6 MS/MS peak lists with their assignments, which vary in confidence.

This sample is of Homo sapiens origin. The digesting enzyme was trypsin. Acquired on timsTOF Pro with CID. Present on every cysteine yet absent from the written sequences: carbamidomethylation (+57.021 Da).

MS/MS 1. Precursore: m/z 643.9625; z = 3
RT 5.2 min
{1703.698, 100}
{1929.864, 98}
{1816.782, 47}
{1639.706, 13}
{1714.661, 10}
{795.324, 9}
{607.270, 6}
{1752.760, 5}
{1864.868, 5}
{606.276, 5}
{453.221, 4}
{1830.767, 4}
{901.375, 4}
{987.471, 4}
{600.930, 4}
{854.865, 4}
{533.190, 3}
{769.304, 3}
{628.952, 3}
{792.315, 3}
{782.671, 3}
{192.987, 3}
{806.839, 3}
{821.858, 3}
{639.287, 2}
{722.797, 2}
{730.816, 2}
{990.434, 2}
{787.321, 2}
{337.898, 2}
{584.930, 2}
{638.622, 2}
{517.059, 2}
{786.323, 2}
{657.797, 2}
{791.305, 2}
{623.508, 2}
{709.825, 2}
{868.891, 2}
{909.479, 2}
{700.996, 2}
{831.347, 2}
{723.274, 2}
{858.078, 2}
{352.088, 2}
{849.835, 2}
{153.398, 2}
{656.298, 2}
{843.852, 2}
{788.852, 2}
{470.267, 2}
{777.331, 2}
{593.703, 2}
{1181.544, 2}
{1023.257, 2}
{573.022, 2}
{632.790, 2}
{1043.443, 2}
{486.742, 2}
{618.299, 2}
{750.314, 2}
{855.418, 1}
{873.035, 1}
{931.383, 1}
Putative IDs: unknown

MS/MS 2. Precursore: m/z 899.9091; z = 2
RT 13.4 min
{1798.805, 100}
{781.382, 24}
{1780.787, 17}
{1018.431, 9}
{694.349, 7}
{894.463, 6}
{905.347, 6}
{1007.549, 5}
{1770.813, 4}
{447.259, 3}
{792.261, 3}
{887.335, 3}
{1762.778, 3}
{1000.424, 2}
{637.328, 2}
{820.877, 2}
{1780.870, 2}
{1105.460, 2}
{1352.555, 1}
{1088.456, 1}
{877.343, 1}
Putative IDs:
#1 SCPNCRRSSMKP[+15.9949]GFV (prob. 30%)
#2 SCPNCRRSSM[+15.9949]KPGFV (prob. 10%)
#3 something unlisted (prob. 60%)
Matched peaks (first sequence):
mz,ion
694.35,y6
781.38,y7 +S
1018.43,b8
1105.46,b9 +S
1000.42,b8-H2O
1088.46,b9-NH3
1798.81,precursor

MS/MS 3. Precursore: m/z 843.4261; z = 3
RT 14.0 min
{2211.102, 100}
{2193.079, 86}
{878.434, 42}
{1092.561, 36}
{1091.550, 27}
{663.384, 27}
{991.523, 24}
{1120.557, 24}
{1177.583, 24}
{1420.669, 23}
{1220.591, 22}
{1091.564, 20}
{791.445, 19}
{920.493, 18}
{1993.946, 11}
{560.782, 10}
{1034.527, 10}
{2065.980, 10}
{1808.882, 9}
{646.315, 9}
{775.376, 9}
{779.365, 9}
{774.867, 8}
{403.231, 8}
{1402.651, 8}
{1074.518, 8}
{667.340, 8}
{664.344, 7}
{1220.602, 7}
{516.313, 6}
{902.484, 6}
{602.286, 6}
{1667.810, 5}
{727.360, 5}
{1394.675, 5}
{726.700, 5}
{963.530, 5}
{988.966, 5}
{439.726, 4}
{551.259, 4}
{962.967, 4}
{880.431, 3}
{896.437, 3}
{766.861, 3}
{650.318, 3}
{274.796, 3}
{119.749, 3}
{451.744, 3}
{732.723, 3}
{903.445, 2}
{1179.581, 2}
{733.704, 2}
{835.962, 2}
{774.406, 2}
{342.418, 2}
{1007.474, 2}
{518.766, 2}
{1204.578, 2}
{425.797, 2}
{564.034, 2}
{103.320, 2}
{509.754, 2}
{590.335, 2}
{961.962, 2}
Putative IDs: unidentified

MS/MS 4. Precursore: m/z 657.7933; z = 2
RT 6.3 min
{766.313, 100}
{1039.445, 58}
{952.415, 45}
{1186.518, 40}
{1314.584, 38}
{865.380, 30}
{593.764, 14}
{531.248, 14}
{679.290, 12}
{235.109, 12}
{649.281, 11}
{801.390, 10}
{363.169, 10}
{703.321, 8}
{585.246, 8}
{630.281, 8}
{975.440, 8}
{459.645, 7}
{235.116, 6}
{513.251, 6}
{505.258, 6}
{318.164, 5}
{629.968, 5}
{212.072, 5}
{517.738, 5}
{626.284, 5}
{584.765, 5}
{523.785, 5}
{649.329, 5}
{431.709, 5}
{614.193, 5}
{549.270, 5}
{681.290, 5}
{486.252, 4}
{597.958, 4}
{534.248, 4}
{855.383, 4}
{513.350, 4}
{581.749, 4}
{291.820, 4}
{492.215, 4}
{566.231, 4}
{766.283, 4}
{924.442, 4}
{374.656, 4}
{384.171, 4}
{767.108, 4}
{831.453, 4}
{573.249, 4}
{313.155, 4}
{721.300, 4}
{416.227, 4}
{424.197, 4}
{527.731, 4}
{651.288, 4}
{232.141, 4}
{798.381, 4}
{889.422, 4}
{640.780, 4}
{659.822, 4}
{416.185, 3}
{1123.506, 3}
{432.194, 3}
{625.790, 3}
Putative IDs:
#1 GAFSSVSM[+15.9949]S[+27.9949]GGAGR (prob. 60%)
#2 GAFSSVS[+27.9949]M[+15.9949]SGGAGR (prob. 25%)
#3 something unlisted (prob. 15%)
Protein: Keratin, type II cytoskeletal 4 (KRT4, P19013)
Position in protein: 28-41
Matched peaks (first sequence):
mz,ion
232.14,y2 +GR
679.29,y7
766.31,y8 +S
865.38,y9 +V
952.42,y10 +S
1039.45,y11 +S
1186.52,y12 +F
593.76,y12++
363.17,b4
549.27,b6 +SV
374.66,y8-H2O++
801.39,y9-CH4SO
424.20,y9-H2O++
584.77,y12-H2O++
585.25,y12-NH3++
432.19,b5-H2O
531.25,b6-H2O
625.79,precursor-CH4SO++
649.28,precursor-NH3++
1314.58,precursor
235.11,int FS

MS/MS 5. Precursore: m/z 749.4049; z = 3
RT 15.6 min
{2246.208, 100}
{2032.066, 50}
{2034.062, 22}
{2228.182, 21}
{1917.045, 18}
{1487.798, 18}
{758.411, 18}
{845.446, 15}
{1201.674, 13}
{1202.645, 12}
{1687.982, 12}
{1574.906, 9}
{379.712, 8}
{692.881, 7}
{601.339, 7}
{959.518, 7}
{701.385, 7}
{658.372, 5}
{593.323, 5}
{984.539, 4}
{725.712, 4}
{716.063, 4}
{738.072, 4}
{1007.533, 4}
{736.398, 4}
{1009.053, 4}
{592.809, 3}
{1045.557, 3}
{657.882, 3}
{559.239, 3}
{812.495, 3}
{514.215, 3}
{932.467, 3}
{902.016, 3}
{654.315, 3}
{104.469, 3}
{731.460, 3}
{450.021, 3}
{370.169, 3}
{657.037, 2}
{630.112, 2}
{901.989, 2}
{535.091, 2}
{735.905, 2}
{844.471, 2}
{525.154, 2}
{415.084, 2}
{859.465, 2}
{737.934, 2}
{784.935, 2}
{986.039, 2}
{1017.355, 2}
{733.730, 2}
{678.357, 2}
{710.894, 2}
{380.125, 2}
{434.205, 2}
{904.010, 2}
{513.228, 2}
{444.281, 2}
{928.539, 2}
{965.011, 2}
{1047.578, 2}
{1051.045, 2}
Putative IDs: no reliable match

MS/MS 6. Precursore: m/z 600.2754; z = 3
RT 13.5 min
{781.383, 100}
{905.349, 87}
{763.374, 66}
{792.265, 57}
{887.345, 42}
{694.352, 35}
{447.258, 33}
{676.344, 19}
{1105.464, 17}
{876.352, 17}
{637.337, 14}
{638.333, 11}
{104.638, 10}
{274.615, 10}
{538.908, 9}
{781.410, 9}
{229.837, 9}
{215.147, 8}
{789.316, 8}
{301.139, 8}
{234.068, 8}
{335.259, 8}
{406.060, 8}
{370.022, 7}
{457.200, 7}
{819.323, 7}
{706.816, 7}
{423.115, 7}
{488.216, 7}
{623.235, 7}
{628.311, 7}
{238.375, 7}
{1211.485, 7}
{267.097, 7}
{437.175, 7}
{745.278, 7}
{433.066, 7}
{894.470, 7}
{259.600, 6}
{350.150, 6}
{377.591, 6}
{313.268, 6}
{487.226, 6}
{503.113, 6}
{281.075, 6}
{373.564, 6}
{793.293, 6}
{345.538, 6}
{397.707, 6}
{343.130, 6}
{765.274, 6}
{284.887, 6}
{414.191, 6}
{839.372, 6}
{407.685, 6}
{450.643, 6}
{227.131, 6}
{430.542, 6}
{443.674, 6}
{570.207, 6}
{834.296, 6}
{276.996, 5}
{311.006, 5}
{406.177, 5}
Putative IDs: unidentified